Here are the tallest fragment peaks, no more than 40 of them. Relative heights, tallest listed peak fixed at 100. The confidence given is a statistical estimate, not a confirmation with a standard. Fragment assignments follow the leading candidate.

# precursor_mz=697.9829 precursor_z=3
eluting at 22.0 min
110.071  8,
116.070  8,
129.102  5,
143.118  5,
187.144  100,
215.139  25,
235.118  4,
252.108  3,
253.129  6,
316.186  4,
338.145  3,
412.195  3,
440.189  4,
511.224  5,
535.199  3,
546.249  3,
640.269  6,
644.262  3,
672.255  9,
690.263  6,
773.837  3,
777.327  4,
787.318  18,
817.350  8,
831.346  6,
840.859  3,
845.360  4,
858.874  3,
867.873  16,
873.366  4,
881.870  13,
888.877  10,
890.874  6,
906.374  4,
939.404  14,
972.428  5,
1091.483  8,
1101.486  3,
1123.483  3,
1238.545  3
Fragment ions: 116.070 is y_1; 253.129 is y_2; 690.263 is y_5; 787.318 is y_6; 972.428 is y_8; 1101.486 is y_9; 1238.545 is y_10; 845.360 is y_15^2+; 888.877 is y_16^2+; 939.404 is y_17^2+; 215.139 is b_2; 316.186 is b_3; 235.118 is y_2-H2O; 187.144 is a_2; 252.108 is NH internal; 338.145 is HAE internal; 535.199 is PYC[Carbamidomethyl]N internal; 672.255 is PYC[Carbamidomethyl]NH internal; 110.071 is H immonium
Peptide call: TLTSGGHAEHEGKPYC[Carbamidomethyl]NHP, 99%
Calculated mass: 2090.9228 Da
Error: +1.9 ppm
Protein match: Cysteine-rich protein 1 (CRIP1, P50238)
Taxon: Homo sapiens
Measured neutral mass: 2090.927 Da
Residues the ladder does not order: T1-L2, G5-E9, G12-K13, Y15-N17

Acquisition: Taxon: Homo sapiens. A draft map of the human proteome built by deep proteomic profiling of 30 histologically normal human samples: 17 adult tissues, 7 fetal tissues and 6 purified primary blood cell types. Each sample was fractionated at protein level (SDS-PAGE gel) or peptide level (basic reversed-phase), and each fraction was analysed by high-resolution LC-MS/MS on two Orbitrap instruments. Fragmentation: HCD.